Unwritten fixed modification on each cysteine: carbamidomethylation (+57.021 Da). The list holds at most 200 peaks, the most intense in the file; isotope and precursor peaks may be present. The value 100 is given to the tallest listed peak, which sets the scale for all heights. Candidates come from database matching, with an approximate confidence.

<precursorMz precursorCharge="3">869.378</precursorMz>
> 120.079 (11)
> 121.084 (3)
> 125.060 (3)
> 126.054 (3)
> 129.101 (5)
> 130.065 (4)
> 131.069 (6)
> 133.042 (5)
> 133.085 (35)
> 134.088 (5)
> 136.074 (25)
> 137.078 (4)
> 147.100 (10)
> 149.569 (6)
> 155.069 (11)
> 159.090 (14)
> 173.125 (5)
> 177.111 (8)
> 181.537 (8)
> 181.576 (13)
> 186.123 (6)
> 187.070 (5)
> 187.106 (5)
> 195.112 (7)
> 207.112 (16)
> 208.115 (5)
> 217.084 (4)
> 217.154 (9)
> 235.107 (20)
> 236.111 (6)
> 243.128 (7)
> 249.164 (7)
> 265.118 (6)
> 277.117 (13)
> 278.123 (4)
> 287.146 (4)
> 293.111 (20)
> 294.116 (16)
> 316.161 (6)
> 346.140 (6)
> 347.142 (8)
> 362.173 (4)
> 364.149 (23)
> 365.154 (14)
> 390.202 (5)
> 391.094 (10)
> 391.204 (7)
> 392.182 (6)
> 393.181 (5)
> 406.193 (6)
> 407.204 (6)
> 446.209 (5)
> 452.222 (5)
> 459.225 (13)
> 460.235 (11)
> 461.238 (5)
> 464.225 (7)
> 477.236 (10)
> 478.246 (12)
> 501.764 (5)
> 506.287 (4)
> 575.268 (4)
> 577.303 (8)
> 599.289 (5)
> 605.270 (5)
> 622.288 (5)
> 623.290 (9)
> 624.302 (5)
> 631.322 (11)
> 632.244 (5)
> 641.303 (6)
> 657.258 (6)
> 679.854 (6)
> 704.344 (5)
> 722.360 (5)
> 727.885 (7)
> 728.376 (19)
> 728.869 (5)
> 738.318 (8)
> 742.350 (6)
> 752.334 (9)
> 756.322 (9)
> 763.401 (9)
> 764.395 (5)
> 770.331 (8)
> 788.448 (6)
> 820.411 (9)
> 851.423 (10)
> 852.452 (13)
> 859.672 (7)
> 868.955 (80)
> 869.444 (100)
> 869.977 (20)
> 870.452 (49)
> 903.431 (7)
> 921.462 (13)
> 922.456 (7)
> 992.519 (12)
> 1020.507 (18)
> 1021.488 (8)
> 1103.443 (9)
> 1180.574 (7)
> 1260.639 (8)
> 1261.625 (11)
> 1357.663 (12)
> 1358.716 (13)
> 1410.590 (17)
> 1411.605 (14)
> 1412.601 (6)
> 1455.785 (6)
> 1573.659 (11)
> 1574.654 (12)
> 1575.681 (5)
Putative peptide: LYRGSWGTVCDDYWDTNDANVV - 0.90
Molecular formula: C114H160N30O39S
Calculated mass: 2605.1180 Da
Matched intensity: 17%
Backbone bonds with an ion: 9 of 21
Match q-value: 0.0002
Observed mass: 2605.112 Da
Residues whose order the peaks leave open: L1-S5, W14-N20
Ions assigned: 133.042 = C(cam) immonium; 136.074 = Y immonium; 137.078 = Y immonium iso1; 159.090 = W immonium; 217.154 = y2; 249.164 = a2; 452.222 = b8-18^2; 501.764 = b9-18^2; 577.303 = b5; 763.401 = b6; 820.411 = b7; 903.431 = b8-18; 921.462 = b8; 1020.507 = b9; 1180.574 = b10; 1410.590 = b12; 1411.605 = b12 iso1; 1412.601 = b12 iso2; 1573.659 = b13; 1574.654 = b13 iso1

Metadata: Sample from Homo sapiens. Sample details: material: tear fluid; extract: endogenous peptides (10 kDa filtrate). A protease was not used on the sample before the peptides were measured. The instrument in this experiment was Orbitrap Eclipse; ions were fragmented by HCD.